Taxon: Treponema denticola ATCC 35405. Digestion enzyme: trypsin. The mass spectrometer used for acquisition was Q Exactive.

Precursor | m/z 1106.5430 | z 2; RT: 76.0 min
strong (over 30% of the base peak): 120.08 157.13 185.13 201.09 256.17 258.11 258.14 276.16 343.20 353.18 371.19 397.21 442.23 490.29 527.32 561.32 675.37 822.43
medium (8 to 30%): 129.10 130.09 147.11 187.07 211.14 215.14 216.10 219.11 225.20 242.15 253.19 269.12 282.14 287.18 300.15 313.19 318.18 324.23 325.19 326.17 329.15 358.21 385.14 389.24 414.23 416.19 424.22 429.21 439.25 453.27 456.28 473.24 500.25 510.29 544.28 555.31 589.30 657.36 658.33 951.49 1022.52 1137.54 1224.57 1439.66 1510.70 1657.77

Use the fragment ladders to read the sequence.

The neutral mass of the precursor (m/z 1106.5430, 2+) is 2211.071 Da.

The y ladder begins at 19.018 (water plus a proton) and is read from the C-terminus:
y1 147.11: +128.09 = K
y2 276.16: +129.05 = E
y3 389.24: +113.08 = L/I
y4 490.29: +101.05 = T
y5 561.32: +71.03 = A
y6 675.37: +114.05 = N
y7 822.43: +147.06 = F
y8 951.49: +129.06 = E
y9 1022.52: +71.03 = A
y10 1137.54: +115.02 = D
y11 1224.57: +87.03 = S
y13 1439.66: +215.09 = a gap that may be N + T, or Q + S (this step gives no order)
y14 1510.70: +71.04 = A
y15 1657.77: +147.07 = F
From the final y ion to the whole peptide (MH+): 554.31 = a gap (residues unknown)

Beginning at a proton (1.007), read the b ions from the N-terminus:
b2 185.13: +184.12 = a gap that may be A + L/I (this step gives no order)
b3 256.17: +71.04 = A
b? 442.23: +186.06 = a gap that may be W, or A + D, or E + G (this step gives no order)
b? 555.31: +113.08 = L/I

The steps fix (184.12 Da)A(186.06 Da)LFA(215.09 Da)SDAEFNATLEK, where a mass stands for residues that they leave open. L is written for L/I.

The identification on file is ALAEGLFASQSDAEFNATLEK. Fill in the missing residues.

184.12 = AL (calculated 184.121)
186.06 = EG (calculated 186.064)
215.09 = SQ (calculated 215.091)
Total: 2211.070 Da calculated, 2211.071 Da from the precursor.

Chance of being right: 99%
Peak labels: {"immonium F": 120.08, "y1-H2O": 129.10, "y1-NH3": 130.09, "y1": 147.11, "a2": 157.13, "b2": 185.13, "int. EG": 187.07, "int. AE": 201.09, "int. TL": 215.14, "int. SQ": 216.10, "int. FA": 219.11, "b3": 256.17, "int. AEG": 258.11, "y2-H2O": 258.14, "y2": 276.16, "int. EGL-H2O": 282.14, "int. EGL": 300.15, "int. GLF": 318.18, "int. LAEG": 371.19, "y3": 389.24, "a5": 414.23, "b5-H2O": 424.22, "b5": 442.23, "y4": 490.29, "a6": 527.32, "b6": 555.31, "y5": 561.32, "y6-H2O": 657.36, "y6": 675.37, "y7": 822.43, "y8": 951.49, "y9": 1022.52, "y10": 1137.54, "y11": 1224.57, "y13": 1439.66, "y14": 1510.70, "y15": 1657.77}